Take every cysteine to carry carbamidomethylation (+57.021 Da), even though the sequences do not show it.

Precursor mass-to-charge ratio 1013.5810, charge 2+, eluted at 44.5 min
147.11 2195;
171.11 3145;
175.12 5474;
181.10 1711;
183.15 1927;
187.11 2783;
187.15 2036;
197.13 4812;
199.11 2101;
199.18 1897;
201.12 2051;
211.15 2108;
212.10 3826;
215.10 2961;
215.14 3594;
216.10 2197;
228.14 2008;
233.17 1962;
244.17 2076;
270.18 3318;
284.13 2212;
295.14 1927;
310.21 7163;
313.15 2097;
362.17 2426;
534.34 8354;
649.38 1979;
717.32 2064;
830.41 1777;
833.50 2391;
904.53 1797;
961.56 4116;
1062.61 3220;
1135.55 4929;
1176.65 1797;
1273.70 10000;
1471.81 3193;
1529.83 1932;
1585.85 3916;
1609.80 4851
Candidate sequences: {"LTLLGGPTPNTGAALDFVLR": 0.99}
Mods: none | Formula: C92H152N24O27 | Calculated monoisotopic mass: 2025.1259 Da | Precursor mass error: +10.6 ppm | Intensity explained: 68% | Bond coverage: 12 of 19 | Order taken from the database: L1-T2, P7-T8, A14-L15, F17-L19
Marked peaks:
147.11 2195 [?];
171.11 3145 [int(LG)];
175.12 5474 [y1];
181.10 1711 [int(PT-H2O)];
183.15 1927 [?];
187.11 2783 [?];
187.15 2036 [a2];
197.13 4812 [b2-H2O];
199.11 2101 [int(PT)];
199.18 1897 [?];
201.12 2051 [?];
211.15 2108 [?];
212.10 3826 [int(PN)];
215.10 2961 [?];
215.14 3594 [b2];
216.10 2197 [int(NT)];
228.14 2008 [int(LGG)];
233.17 1962 [?];
244.17 2076 [?];
270.18 3318 [?];
284.13 2212 [?];
295.14 1927 [int(TPN-H2O)];
310.21 7163 [b3-H2O];
313.15 2097 [int(TPN)];
362.17 2426 [int(DFV)];
534.34 8354 [y4];
649.38 1979 [y5];
717.32 2064 [?];
830.41 1777 [?];
833.50 2391 [y7];
904.53 1797 [y8];
961.56 4116 [y9];
1062.61 3220 [y10];
1135.55 4929 [?];
1176.65 1797 [y11];
1273.70 10000 [y12];
1471.81 3193 [y14];
1529.83 1932 [?];
1585.85 3916 [y16];
1609.80 4851 [?]

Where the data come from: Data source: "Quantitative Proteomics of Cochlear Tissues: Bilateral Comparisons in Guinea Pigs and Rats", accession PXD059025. Organisms in this study: Rattus norvegicus and Cavia porcellus. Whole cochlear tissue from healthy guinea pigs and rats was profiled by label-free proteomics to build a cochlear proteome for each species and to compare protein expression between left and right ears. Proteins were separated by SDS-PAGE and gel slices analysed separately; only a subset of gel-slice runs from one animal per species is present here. Conditions of this sample: run type: fraction series; material: cochlea (whole tissue); health: healthy; extract: SDS-PAGE in-gel trypsin digest; fraction: gel slice 4. Peptides were produced with trypsin as the protease. The fragmentation method was HCD, and the measurements were made on Q Exactive.